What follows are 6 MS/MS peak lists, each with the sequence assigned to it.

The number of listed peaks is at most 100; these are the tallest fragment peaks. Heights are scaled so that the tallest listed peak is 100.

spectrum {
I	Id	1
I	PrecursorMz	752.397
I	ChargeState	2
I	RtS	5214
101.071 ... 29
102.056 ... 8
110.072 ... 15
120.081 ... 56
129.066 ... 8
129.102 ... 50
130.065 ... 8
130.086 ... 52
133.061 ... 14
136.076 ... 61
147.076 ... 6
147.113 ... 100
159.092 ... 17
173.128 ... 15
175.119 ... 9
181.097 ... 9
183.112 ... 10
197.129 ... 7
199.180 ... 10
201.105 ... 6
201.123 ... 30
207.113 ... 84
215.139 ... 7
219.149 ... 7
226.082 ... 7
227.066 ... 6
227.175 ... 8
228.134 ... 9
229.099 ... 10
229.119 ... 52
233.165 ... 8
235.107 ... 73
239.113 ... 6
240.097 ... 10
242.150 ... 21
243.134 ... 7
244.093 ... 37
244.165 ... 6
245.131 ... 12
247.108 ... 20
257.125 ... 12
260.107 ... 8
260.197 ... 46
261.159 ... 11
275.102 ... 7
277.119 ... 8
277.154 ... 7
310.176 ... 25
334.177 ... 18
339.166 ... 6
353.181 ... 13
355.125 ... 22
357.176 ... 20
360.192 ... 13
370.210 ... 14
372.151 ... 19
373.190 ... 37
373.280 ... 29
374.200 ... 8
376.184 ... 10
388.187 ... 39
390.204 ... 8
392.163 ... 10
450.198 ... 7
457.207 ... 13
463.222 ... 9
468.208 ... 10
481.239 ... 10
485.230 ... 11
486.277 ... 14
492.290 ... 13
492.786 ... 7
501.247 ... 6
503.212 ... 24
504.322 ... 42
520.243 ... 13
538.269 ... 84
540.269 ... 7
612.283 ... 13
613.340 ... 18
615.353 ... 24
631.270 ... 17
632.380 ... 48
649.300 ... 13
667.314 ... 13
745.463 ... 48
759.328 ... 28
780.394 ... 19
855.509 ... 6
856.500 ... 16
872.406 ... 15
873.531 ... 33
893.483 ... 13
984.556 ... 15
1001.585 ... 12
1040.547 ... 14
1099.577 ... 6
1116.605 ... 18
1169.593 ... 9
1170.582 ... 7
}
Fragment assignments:
* 147.113 = y1
* 260.197 = y2
* 373.280 = y3
* 504.322 = y4
* 632.380 = y5
* 745.463 = y6
* 873.531 = y7
* 1001.585 = y8
* 1116.605 = y9
* 615.353 = y10^2
* 275.102 = b2
* 388.187 = b3
* 503.212 = b4
* 631.270 = b5
* 759.328 = b6
* 872.406 = b7
* 129.102 = y1-H2O
* 130.086 = y1-NH3
* 856.500 = y7-NH3
* 984.556 = y8-NH3
* 492.786 = y8-NH3^2
* 1099.577 = y9-NH3
* 247.108 = a2
* 360.192 = a3
* 357.176 = LDQ internal
* 370.210 = QQI internal
* 372.151 = DQQ internal
* 373.190 = IQM internal
* 486.277 = IQML internal
* 501.247 = QIQM internal
* 520.243 = YLDQ internal
* 101.071 = imm(Q)
* 136.076 = imm(Y)
Putative peptide: [Gln->pyro-Glu]-QYLDQQIQMLIK - 0.99
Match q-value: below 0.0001

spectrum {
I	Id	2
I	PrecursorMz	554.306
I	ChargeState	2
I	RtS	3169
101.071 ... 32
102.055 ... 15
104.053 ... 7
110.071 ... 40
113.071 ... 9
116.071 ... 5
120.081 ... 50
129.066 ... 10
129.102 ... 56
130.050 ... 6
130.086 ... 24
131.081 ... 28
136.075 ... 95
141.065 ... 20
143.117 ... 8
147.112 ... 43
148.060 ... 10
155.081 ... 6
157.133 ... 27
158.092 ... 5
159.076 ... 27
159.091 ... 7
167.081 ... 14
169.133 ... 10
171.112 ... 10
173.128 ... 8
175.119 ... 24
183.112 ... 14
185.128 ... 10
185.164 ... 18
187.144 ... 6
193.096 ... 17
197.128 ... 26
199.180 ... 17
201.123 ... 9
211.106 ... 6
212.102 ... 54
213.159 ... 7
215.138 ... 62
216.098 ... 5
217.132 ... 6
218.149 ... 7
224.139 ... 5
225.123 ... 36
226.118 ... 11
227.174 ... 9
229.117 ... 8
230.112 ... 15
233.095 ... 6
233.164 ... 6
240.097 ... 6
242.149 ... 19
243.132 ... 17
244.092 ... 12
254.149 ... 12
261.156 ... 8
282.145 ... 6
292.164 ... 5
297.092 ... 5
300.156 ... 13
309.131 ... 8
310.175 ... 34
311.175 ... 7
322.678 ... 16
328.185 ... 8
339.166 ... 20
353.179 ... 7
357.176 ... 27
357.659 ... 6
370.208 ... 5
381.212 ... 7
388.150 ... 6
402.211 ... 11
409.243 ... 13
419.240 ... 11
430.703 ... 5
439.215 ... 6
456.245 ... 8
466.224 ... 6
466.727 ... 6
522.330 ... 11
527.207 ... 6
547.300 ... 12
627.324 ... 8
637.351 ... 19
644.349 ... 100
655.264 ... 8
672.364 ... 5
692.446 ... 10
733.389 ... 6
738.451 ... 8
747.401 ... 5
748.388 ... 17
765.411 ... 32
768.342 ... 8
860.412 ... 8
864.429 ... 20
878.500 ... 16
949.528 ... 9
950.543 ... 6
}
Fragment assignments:
* 147.112 = y1
* 310.175 = y2
* 409.243 = y3
* 522.330 = y4
* 637.351 = y5
* 765.411 = y6
* 878.500 = y7
* 949.528 = y8
* 159.076 = b2
* 230.112 = b3
* 129.102 = y1-H2O
* 130.086 = y1-NH3
* 292.164 = y2-H2O
* 747.401 = y6-H2O
* 748.388 = y6-NH3
* 141.065 = b2-H2O
* 212.102 = b3-H2O
* 131.081 = a2
* 328.185 = DLV internal
* 357.176 = LQD internal
* 456.245 = QDLV internal
* 101.071 = imm(Q)
* 136.075 = imm(Y)
Putative peptide: ASALQDLVYK - 0.99
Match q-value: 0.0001

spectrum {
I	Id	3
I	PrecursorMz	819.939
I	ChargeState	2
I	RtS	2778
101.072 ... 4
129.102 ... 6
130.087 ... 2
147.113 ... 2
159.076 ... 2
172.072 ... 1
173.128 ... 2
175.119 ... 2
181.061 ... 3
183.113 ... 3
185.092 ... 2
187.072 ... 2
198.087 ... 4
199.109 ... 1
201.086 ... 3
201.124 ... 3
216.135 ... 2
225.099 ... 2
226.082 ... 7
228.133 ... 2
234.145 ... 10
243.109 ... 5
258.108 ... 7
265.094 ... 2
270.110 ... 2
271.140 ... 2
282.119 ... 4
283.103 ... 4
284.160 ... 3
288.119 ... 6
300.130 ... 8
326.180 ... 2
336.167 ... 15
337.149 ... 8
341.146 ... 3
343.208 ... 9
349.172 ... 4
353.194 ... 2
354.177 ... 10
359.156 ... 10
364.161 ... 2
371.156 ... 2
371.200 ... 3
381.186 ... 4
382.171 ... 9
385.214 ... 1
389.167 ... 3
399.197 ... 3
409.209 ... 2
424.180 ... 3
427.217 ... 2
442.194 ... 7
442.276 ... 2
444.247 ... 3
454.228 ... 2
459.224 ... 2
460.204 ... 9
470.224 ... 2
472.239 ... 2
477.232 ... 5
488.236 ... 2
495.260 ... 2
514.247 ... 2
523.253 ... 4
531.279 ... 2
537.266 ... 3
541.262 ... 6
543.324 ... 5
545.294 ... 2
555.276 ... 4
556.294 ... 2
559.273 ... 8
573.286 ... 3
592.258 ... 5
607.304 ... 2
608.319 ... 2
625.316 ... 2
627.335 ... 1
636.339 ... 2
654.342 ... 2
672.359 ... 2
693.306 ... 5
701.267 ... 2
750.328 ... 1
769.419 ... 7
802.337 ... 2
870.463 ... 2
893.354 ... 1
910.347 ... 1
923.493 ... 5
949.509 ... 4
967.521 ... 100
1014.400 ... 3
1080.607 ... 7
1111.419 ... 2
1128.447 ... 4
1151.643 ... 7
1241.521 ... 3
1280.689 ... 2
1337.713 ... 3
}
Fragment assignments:
* 175.119 = y1
* 343.208 = y3
* 442.276 = y4
* 543.324 = y5
* 1080.607 = y10
* 1151.643 = y11
* 1280.689 = y12
* 1337.713 = y13
* 201.124 = b2
* 488.236 = b5
* 559.273 = b6
* 672.359 = b7
* 769.419 = b8
* 870.463 = b9
* 967.521 = b10
* 326.180 = y3-NH3
* 183.113 = b2-H2O
* 284.160 = b3-H2O
* 470.224 = b5-H2O
* 541.262 = b6-H2O
* 654.342 = b7-H2O
* 949.509 = b10-H2O
* 173.128 = a2
* 531.279 = a6
* 159.076 = TG internal
* 187.072 = GE internal
* 199.109 = PT internal
* 201.086 = EA internal
* 258.108 = GEA internal
* 270.110 = TGE-H2O internal
* 288.119 = TGE internal
* 359.156 = TGEA internal
* 389.167 = TTGE internal
* 427.217 = PETV internal
* 625.316 = PTPETV internal
Putative peptide: VTTGEAIPTPETVPAR - 0.99
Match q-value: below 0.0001
Protein match: Endosulfine, isoform A (endos, Q9VUB8)

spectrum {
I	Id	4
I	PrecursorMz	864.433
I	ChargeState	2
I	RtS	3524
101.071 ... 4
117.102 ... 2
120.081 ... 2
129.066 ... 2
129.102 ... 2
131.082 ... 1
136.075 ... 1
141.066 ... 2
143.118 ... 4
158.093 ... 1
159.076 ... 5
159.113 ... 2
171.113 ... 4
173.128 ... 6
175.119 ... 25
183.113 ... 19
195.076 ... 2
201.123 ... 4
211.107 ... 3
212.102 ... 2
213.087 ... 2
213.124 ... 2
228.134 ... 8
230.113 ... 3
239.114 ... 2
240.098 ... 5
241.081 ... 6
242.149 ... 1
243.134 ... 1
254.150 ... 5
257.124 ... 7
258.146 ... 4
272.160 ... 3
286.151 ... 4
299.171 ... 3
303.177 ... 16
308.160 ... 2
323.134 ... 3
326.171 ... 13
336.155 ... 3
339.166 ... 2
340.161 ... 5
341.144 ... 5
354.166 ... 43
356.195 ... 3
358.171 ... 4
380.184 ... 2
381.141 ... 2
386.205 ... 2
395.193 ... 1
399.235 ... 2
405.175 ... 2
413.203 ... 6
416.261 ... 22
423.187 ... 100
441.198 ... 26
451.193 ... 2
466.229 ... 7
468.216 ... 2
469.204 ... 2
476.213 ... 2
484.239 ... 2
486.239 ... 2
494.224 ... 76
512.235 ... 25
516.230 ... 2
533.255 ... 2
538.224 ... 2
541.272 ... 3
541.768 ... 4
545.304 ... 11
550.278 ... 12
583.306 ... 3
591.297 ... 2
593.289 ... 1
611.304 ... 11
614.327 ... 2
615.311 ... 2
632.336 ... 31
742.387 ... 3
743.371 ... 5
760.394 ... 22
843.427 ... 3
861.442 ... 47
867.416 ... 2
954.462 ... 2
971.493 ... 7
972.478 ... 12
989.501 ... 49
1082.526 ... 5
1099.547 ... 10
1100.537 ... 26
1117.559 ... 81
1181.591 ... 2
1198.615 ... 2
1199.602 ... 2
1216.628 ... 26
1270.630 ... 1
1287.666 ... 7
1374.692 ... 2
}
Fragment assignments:
* 175.119 = y1
* 303.177 = y2
* 416.261 = y3
* 545.304 = y4
* 632.336 = y5
* 760.394 = y6
* 861.442 = y7
* 989.501 = y8
* 1117.559 = y9
* 1216.628 = y10
* 1287.666 = y11
* 1374.692 = y12
* 241.081 = b2
* 354.166 = b3
* 441.198 = b4
* 512.235 = b5
* 611.304 = b6
* 867.416 = b8
* 158.093 = y1-NH3
* 286.151 = y2-NH3
* 399.235 = y3-NH3
* 614.327 = y5-H2O
* 615.311 = y5-NH3
* 742.387 = y6-H2O
* 743.371 = y6-NH3
* 843.427 = y7-H2O
* 971.493 = y8-H2O
* 972.478 = y8-NH3
* 1099.547 = y9-H2O
* 1100.537 = y9-NH3
* 550.278 = y9-H2O^2
* 1198.615 = y10-H2O
* 1199.602 = y10-NH3
* 1270.630 = y11-NH3
* 336.155 = b3-H2O
* 423.187 = b4-H2O
* 494.224 = b5-H2O
* 593.289 = b6-H2O
* 213.087 = a2
* 326.171 = a3
* 413.203 = a4
* 484.239 = a5
* 583.306 = a6
* 131.082 = SA-CO internal
* 141.066 = SA-H2O internal
* 143.118 = AV-CO internal
* 159.076 = SA internal
* 171.113 = AV internal
* 173.128 = LS-CO internal
* 183.113 = LS-H2O internal
* 201.123 = LS internal
* 212.102 = QT-H2O internal
* 228.134 = VQ internal
* 230.113 = QT internal
* 242.149 = LQ internal
* 243.134 = EL internal
* 254.150 = LSA-H2O internal
* 257.124 = QQ internal
* 258.146 = SAV internal
* 272.160 = LSA internal
* 299.171 = AVQ internal
* 340.161 = QQT-H2O internal
* 356.195 = VQQ internal
* 358.171 = QQT internal
* 386.205 = SAVQ internal
* 101.071 = imm(Q)
Putative peptide: [Gln->pyro-Glu]-QELSAVQQTQSELQR - 0.99
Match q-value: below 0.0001
Protein match: Aluminum tubes, isoform G (alt, Q960Y8)

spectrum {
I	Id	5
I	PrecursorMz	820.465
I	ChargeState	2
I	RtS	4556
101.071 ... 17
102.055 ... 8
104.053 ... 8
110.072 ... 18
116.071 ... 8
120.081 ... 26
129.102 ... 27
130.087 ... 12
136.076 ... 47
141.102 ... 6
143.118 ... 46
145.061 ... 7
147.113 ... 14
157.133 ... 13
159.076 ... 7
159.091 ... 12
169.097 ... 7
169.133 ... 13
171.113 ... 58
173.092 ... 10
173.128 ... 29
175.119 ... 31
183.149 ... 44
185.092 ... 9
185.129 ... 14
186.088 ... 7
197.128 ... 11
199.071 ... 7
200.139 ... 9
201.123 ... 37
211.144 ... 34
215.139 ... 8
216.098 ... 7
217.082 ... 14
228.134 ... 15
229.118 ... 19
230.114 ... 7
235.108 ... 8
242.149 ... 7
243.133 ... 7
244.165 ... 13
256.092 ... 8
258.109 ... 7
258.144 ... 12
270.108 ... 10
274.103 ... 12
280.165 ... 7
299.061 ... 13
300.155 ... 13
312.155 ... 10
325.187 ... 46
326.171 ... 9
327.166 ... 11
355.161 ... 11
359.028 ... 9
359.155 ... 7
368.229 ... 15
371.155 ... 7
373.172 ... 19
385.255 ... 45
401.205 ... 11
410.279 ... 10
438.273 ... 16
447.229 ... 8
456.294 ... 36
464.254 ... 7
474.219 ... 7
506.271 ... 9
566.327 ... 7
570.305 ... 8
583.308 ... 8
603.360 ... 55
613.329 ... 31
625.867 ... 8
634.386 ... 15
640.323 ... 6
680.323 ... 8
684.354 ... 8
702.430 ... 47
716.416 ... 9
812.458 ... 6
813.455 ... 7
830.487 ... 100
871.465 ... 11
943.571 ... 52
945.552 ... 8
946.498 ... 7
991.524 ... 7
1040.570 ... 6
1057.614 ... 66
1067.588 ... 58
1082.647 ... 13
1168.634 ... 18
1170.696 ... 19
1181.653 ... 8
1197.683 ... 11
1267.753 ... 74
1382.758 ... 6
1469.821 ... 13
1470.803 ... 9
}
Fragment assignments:
* 175.119 = y1
* 385.255 = y3
* 456.294 = y4
* 603.360 = y5
* 702.430 = y6
* 830.487 = y7
* 943.571 = y8
* 1057.614 = y9
* 1170.696 = y10
* 1267.753 = y11
* 1469.821 = y13
* 171.113 = b2
* 258.144 = b3
* 373.172 = b4
* 583.308 = b6
* 368.229 = y3-NH3
* 813.455 = y7-NH3
* 625.867 = y11-NH3^2
* 355.161 = b4-H2O
* 680.323 = b7-NH3
* 143.118 = a2
* 141.102 = AP-CO internal
* 159.076 = AS internal
* 169.097 = AP internal
* 183.149 = PL-CO internal
* 200.139 = LN-CO internal
* 211.144 = PL internal
* 228.134 = LN internal
* 242.149 = IQ internal
* 256.092 = ASD-H2O internal
* 274.103 = ASD internal
* 325.187 = PLN internal
* 326.171 = DPL internal
* 371.155 = ASDP internal
* 438.273 = PLNI internal
* 566.327 = PLNIQ internal
* 101.071 = imm(Q)
* 120.081 = imm(F)
Putative peptide: VASDPLNIQVFAPIR - 0.99
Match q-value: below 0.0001
Protein match: Nuclear pore membrane glycoprotein 210 (Gp210, A1Z6H7)

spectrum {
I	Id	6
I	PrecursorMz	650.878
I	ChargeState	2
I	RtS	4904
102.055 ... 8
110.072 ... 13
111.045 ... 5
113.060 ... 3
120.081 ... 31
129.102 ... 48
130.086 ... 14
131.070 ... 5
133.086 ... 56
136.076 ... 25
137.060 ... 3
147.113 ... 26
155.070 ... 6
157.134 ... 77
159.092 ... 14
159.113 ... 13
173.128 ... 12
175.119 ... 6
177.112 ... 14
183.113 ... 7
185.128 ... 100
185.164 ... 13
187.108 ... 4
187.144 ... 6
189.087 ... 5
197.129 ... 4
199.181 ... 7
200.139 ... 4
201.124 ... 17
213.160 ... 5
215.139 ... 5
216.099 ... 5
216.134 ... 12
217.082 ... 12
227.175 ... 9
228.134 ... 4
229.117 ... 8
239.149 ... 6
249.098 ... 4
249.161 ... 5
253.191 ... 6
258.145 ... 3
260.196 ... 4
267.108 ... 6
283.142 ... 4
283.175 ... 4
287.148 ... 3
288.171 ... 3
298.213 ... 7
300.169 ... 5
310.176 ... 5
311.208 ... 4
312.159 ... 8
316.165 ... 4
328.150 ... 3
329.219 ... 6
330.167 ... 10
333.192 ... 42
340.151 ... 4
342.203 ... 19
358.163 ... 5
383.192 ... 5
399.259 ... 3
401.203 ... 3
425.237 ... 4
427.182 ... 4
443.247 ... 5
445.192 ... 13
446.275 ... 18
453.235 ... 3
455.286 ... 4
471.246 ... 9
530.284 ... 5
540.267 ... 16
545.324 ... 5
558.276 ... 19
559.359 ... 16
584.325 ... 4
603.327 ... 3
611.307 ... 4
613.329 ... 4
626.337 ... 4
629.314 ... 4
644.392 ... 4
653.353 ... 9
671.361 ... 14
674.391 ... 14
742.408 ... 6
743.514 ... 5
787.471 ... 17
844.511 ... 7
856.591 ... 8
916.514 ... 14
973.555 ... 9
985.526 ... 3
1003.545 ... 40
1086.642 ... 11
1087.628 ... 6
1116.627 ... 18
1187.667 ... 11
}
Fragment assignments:
* 147.113 = y1
* 333.192 = y2
* 446.275 = y3
* 559.359 = y4
* 674.391 = y5
* 787.471 = y6
* 916.514 = y7
* 1003.545 = y8
* 1116.627 = y9
* 1187.667 = y10
* 185.128 = b2
* 298.213 = b3
* 129.102 = y1-H2O
* 130.086 = y1-NH3
* 316.165 = y2-NH3
* 985.526 = y8-H2O
* 157.134 = a2
* 330.167 = LSE internal
* 340.151 = EID-H2O internal
* 342.203 = IDL internal
* 358.163 = EID internal
* 401.203 = ALSE internal
* 443.247 = LSEI internal
* 445.192 = SEID internal
* 455.286 = IDLL internal
* 471.246 = EIDL internal
* 102.055 = imm(E)
* 159.092 = imm(W)
Putative peptide: IALSEIDLLWK - 0.99
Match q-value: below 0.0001

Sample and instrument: The biological source of the sample is Drosophila melanogaster. Peptides were generated by digestion with trypsin. Measured on Q Exactive (HCD).